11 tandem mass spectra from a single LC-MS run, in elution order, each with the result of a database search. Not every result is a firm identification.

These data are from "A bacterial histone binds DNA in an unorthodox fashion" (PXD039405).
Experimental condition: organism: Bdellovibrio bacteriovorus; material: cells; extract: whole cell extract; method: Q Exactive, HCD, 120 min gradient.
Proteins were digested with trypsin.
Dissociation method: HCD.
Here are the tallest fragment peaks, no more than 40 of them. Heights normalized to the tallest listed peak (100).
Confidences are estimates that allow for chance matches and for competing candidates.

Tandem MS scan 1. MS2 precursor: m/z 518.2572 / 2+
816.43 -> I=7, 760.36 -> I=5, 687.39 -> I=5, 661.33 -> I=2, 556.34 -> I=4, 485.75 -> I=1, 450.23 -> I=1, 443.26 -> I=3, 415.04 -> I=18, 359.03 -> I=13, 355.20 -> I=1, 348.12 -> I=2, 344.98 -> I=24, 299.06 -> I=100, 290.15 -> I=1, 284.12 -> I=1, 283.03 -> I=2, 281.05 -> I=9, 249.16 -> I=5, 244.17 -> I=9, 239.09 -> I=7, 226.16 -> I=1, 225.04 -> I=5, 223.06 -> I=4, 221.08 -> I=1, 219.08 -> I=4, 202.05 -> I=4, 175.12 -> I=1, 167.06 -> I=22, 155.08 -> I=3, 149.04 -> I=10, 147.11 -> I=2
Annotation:
- 147.11: y1 +K
- 244.17: y2 +P
- 443.26: y4 +AQ
- 556.34: y5 +L
- 687.39: y6 +M
- 816.43: y7 +E
- 219.08: b2 +AM[+15.9949]
- 348.12: b3 +E
- 226.16: y2-H2O
- 355.20: y3-NH3
- 155.08: b2-CH4SO
- 284.12: b3-CH4SO
- 485.75: precursor-CH4SO^2
Possible peptides:
* AM[+15.9949]EMLAQPK via the M+1 peak, probable, 90%
Modified residues: oxidation on M2
Species: Bdellovibrio bacteriovorus

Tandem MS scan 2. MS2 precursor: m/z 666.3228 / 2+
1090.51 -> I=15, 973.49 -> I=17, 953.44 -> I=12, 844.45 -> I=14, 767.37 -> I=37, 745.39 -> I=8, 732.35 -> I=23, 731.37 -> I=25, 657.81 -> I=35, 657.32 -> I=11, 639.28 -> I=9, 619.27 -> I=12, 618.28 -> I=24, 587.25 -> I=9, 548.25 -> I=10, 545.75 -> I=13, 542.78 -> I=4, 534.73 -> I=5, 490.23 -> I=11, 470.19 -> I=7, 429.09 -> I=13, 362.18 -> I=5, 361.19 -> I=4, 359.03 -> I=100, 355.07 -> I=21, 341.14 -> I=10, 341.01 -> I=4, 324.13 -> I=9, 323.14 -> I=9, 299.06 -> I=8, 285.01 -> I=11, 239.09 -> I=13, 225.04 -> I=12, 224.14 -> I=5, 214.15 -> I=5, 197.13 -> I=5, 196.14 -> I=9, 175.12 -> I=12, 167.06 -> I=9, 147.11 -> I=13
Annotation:
- 147.11: y1 +K
- 745.39: y6
- 953.44: y8 +AD[+21.9819]
- 1090.51: y9 +H
- 545.75: y9^2
- 587.25: b5
- 224.14: b2-H2O
- 362.18: b3-NH3
- 534.73: b9-H2O^2
- 214.15: a2
- 657.32: precursor-H2O^2
- 657.81: precursor-NH3^2
Possible peptides:
* QLHADPWESVK with a sodium ion in place of a proton (+21.982 Da) (unlocalised), possible, 40%

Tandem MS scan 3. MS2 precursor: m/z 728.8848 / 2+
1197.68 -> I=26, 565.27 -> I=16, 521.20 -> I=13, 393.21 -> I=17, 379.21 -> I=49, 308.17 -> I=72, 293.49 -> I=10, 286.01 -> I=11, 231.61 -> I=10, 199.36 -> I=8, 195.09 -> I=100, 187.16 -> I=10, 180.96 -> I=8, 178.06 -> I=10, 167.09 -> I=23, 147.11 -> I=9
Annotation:
- 147.11: y1 +K
- 393.21: y3 +VM[+15.9949]
- 565.27: y5 +GD
- 195.09: b2 +GH
- 308.17: b3 +L
- 379.21: b4 +A
- 1197.68: y12-CH4SO
- 167.09: a2
Possible peptides:
* GHLALTGQLGDVM[+15.9949]K via the M+1 peak, probable, 90%
Modified residues: oxidation on M13
Species: Bdellovibrio bacteriovorus

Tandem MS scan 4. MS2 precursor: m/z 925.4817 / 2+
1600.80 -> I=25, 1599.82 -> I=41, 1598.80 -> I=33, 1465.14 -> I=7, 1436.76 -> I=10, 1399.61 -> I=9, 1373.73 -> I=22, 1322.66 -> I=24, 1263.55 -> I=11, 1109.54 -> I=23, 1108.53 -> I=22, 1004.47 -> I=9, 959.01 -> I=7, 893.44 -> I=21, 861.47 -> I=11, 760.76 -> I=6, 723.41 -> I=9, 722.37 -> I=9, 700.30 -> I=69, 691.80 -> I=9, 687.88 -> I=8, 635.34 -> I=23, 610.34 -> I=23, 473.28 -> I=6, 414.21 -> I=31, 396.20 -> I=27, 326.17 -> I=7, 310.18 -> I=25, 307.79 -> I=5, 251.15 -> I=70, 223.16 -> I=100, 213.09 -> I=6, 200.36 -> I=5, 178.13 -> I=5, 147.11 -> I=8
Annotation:
- 147.11: y1 +K
- 310.18: y2 +Y
- 635.34: y5 +PDI
- 722.37: y6 +S
- 893.44: y8 +GN
- 1108.53: y10 +SQ
- 1322.66: y12 +TI
- 1598.80: y14 +YL
- 251.15: b2 +HI
- 414.21: b3 +Y
- 1004.47: y9-NH3
- 396.20: b3-H2O
- 610.34: b5-H2O
- 723.41: b6-H2O
- 223.16: a2
- 213.09: int(PD)
- 326.17: int(PDI)
- 1109.54: y10 13C
- 1599.82: y14 13C
Possible peptides:
* HIYLTISQGNSPDIYK via the M+1 peak, confident, 99%
Modified residues: none
Species: Bdellovibrio bacteriovorus

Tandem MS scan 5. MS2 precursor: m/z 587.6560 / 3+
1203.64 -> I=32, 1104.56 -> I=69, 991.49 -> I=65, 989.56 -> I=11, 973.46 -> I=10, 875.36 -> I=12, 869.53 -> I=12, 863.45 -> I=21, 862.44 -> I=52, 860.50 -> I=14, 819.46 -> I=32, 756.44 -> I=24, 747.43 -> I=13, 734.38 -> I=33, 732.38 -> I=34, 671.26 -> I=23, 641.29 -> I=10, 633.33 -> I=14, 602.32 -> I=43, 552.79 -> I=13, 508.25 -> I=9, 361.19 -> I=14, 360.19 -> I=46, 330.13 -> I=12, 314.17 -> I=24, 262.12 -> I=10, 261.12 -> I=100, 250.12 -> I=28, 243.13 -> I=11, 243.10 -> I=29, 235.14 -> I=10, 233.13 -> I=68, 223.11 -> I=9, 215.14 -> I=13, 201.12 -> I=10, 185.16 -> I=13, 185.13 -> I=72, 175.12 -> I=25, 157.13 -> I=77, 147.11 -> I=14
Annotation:
- 175.12: y1 +R
- 361.19: y3 +GE
- 633.33: y5 +SK[+57.0215]
- 734.38: y6 +T
- 862.44: y7 +Q
- 991.49: y8 +E
- 1104.56: y9 +I
- 552.79: y9^2
- 1203.64: y10 +V
- 602.32: y10^2
- 732.38: y12^2 +PY
- 185.13: b2 +AL
- 973.46: y8-H2O
- 157.13: a2
- 215.14: int(IE-CO)
- 233.13: int(PY-CO)
- 243.13: int(IE)
- 261.12: int(PY)
- 360.19: int(PYV)
Possible peptides:
* ALIPYVIEQTSK[+57.0215]GER, likely, 75%

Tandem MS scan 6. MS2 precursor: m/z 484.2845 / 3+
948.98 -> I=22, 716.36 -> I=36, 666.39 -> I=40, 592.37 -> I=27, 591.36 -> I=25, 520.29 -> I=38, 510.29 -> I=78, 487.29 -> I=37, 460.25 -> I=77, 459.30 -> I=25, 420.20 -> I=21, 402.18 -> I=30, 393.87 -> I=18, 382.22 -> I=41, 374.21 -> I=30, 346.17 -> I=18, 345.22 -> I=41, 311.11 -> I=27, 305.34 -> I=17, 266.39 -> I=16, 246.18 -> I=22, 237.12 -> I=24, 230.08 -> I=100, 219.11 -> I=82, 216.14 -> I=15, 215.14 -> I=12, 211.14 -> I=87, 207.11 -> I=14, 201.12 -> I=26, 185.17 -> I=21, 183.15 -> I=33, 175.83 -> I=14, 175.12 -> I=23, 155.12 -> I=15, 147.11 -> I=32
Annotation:
- 147.11: y1 +K
- 246.18: y2 +V
- 510.29: y4 +TY
- 666.39: y6 +GV
- 382.22: y7^2 +P
- 211.14: b2 +IP
- 487.29: b4 +LY
- 183.15: a2
- 459.30: a4
- 374.21: int(PLY)
Possible peptides:
* IPLYISPGVTYVK via the M+1 peak, confident, 99%
Modified residues: none
Species: Bdellovibrio bacteriovorus

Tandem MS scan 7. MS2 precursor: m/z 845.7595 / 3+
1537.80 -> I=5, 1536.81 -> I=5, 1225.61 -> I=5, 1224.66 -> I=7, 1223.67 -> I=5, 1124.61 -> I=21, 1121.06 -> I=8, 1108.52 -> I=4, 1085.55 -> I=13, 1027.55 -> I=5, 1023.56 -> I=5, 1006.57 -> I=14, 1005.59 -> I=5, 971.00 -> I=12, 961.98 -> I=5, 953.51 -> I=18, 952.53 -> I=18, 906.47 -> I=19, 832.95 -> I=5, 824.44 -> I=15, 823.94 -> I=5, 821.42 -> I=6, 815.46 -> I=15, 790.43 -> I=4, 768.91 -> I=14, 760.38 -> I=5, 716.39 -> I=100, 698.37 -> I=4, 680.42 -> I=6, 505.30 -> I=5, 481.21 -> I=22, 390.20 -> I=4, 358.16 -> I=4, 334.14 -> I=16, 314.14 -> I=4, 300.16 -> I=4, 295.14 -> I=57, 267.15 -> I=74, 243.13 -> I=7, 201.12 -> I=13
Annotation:
- 505.30: y5
- 716.39: y7 +PN
- 815.46: y8 +V
- 952.53: y9 +H
- 1023.56: y10 +A
- 1124.61: y11 +T
- 1223.67: y12 +V
- 1536.81: y15 +GQQ
- 768.91: y15^2
- 832.95: y16^2 +Q
- 906.47: y17^2 +F
- 971.00: y18^2 +E
- 1027.55: y19^2 +I
- 295.14: b2 +FF
- 481.21: b4 +AD
- 698.37: y7-H2O
- 760.38: y15-NH3^2
- 823.94: y16-H2O^2
- 824.44: y16-NH3^2
- 961.98: y18-H2O^2
- 267.15: a2
- 201.12: int(VT)
- 243.13: int(IE)
- 300.16: int(ADI)
- 314.14: int(QGQ)
- 334.14: int(FAD)
- 358.16: int(DIE)
- 390.20: int(IEF)
- 1537.80: y15 13C
Possible peptides:
* FFADIEFQGQQVTAHVPNTGSLK via the M+1 peak, confident, 99%
Modified residues: none
Species: Bdellovibrio bacteriovorus

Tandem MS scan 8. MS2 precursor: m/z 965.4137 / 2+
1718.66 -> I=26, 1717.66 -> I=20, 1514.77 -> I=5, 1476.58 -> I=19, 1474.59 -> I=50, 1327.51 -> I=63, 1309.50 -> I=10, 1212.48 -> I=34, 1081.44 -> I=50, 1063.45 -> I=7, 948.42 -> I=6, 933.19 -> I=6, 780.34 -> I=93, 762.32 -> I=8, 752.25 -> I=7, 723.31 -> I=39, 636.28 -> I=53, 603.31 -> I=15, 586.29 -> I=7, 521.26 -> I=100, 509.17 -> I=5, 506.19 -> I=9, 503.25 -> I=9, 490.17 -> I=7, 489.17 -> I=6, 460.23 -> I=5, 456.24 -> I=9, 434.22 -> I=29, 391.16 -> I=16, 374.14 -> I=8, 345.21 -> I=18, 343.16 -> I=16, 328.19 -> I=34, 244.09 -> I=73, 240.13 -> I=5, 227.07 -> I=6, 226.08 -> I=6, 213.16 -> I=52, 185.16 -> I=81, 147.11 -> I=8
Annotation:
- 147.11: y1 +K
- 434.22: y4 +GTE
- 521.26: y5 +S
- 636.28: y6 +N[+0.9840]
- 723.31: y7 +S
- 780.34: y8 +G
- 1081.44: y10 +DW
- 1212.48: y11 +M
- 1327.51: y12 +D
- 1474.59: y13 +F
- 1717.66: y15 +DQ
- 213.16: b2 +LV
- 328.19: b3 +D
- 456.24: b4 +Q
- 603.31: b5 +F
- 503.25: y5-H2O
- 762.32: y8-H2O
- 948.42: y9-H2O
- 1309.50: y12-H2O
- 586.29: b5-NH3
- 185.16: a2
- 244.09: int(DQ)
- 343.16: int(VDQ)
- 391.16: int(DQF)
- 506.19: int(DQFD)
- 509.17: int(FDMD)
- 1718.66: y15 13C
Possible peptides:
* LVDQFDMDWGSN[+0.9840]SGTEK, confident, 99%
Modified residues: deamidation on N12
Mass error: +1.6 ppm
Species: Bdellovibrio bacteriovorus

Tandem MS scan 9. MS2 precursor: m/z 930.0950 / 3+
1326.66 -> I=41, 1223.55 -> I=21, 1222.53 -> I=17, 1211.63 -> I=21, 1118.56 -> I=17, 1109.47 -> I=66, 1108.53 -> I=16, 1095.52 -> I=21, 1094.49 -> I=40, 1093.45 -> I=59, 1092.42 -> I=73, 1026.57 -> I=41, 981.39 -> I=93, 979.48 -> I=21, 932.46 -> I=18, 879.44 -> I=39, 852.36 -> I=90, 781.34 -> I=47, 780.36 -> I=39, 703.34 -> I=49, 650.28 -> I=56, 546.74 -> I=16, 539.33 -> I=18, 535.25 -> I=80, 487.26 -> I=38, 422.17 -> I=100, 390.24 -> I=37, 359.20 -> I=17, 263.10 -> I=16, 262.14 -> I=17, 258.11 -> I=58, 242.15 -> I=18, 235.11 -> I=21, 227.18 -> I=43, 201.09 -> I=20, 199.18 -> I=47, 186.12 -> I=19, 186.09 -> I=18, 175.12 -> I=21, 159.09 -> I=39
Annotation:
- 262.14: y2 +DK
- 422.17: y3 +C[+57.0215]
- 535.25: y4 +I
- 650.28: y5 +D
- 852.36: y7 +AM
- 981.39: y8 +E
- 1109.47: y9 +Q
- 1222.53: y10 +I
- 227.18: b2 +IL
- 390.24: b3 +Y
- 1092.42: y9-NH3
- 932.46: b8-H2O
- 199.18: a2
- 201.09: int(AE)
- 242.15: int(QI)
- 258.11: int(EQ)
- 159.09: W immonium
Possible peptides:
* ILYWGTSEWTAEQIQEAMDIC[+57.0215]DK via the M+1 peak, probable, 90%
Modified residues: carbamidomethylation on C21
Species: Bdellovibrio bacteriovorus

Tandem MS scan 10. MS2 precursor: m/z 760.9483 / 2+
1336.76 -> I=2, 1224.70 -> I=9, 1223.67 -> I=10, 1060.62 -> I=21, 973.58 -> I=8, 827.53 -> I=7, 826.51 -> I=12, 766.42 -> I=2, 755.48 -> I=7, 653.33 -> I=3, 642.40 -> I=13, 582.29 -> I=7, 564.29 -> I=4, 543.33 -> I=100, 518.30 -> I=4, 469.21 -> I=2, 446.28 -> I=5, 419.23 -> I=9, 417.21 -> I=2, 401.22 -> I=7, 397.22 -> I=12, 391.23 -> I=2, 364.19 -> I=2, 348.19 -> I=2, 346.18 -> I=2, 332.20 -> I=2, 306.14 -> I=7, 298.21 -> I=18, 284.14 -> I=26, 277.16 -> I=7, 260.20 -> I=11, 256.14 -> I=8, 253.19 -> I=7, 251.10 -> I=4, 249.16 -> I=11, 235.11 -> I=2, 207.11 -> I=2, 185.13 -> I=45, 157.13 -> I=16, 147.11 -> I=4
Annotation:
- 147.11: y1 +K
- 260.20: y2 +I
- 446.28: y3 +W
- 543.33: y4 +P
- 642.40: y5 +V
- 755.48: y6 +L
- 826.51: y7 +A
- 973.58: y8 +F
- 1060.62: y9 +S
- 1223.67: y10 +Y
- 1336.76: y11 +L
- 185.13: b2 +IA
- 298.21: b3 +L
- 766.42: b7
- 157.13: a2
- 207.11: int(SF-CO)
- 235.11: int(SF)
- 249.16: int(LY-CO)
- 251.10: int(YS)
- 256.14: int(PW-CO)
- 277.16: int(LY)
- 284.14: int(PW)
- 306.14: int(SFA)
- 332.20: int(FAL)
- 346.18: int(LYS-H2O)
- 348.19: int(ALY)
- 364.19: int(LYS)
- 397.22: int(PWI)
- 419.23: int(SFAL)
- 469.21: int(YSFA)
Possible peptides:
* IALYSFALVPWIK, confident, 99%
Modified residues: none
Mass error: +1.2 ppm

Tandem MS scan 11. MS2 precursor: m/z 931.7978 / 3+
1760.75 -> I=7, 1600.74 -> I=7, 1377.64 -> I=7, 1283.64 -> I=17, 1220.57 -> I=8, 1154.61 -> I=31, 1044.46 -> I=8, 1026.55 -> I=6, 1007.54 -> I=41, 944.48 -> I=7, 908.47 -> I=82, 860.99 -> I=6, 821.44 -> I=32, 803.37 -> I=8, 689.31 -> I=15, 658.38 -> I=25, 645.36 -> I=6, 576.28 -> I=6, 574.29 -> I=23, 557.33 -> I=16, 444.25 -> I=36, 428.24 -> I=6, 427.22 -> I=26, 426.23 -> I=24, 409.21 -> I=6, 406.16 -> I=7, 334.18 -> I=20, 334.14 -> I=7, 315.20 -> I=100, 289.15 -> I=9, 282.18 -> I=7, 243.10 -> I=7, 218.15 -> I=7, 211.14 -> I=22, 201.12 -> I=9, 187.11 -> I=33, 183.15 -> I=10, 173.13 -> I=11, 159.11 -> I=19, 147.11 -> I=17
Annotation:
- 147.11: y1 +K
- 218.15: y2 +A
- 315.20: y3 +P
- 444.25: y4 +E
- 557.33: y5 +L
- 658.38: y6 +T
- 821.44: y7 +Y
- 908.47: y8 +S
- 1007.54: y9 +V
- 1154.61: y10 +F
- 1283.64: y11 +E
- 187.11: b2 +SV
- 334.18: b3 +F
- 645.36: b6 +PIT
- 201.12: y2-NH3
- 426.23: y4-H2O
- 427.22: y4-NH3
- 1220.57: b11-NH3
- 1377.64: b13-H2O
- 159.11: a2
- 183.15: int(PI-CO)
- 211.14: int(PI)
- 574.29: int(PITDF)
- 689.31: int(PITDFN[+0.9840])
Possible peptides:
* SVFPITDFN[+0.9840]NTASLEFVSYTLEPAK via the M+2 peak, possible, 45%
* SVFPITDFNN[+0.9840]TASLEFVSYTLEPAK via the M+2 peak, possible, 40%
Species: Bdellovibrio bacteriovorus